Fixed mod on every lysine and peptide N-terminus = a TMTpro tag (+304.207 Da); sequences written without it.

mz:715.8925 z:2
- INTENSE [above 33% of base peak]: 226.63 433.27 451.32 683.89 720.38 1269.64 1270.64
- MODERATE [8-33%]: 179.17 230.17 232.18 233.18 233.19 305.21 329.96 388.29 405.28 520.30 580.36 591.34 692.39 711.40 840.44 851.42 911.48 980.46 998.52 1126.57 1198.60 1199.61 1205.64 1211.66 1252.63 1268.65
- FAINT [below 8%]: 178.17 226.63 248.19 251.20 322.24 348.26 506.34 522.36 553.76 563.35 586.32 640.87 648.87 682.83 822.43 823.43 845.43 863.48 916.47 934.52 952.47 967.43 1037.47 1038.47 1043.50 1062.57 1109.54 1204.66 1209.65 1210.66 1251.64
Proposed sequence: QSAEMEK, probability 0.99
Modified residues: only the fixed ones; Precursor mass error: -1.9 ppm; Bonds covered: 6 of 6
Peak identities: 720.38 [b(4)], 433.27 [b(1)], 451.32 [y(1)], 851.42 [b(5)], 711.40 [y(3)], 305.21 [tag ion], 980.46 [b(6)], 998.52 [y(6)], 591.34 [b(3)], 520.30 [b(2)], 580.36 [y(2)], 405.28 [a(1)], 840.44 [y(4)], 911.48 [y(5)], 692.39 [a(4)], 563.35 [a(3)], 823.43 [a(5)], 952.47 [a(6)], 822.43 [y(4)-H2O]

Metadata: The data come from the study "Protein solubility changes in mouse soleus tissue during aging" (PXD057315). The origin of the sample is Mus musculus. Tissue fractions run on short gels, in-gel trypsin digestion, 18-plex TMT labelling, basic pH reverse phase fractionation, nano C18 LC-MS/MS (90 min gradient) on Orbitrap Exploris 480, data-dependent HCD. Experimental condition: run type: fraction series; material: soleus muscle; fraction: 54. The peptides result from digestion with trypsin. The mass spectrometer used was Orbitrap Exploris 480, with HCD as the fragmentation method.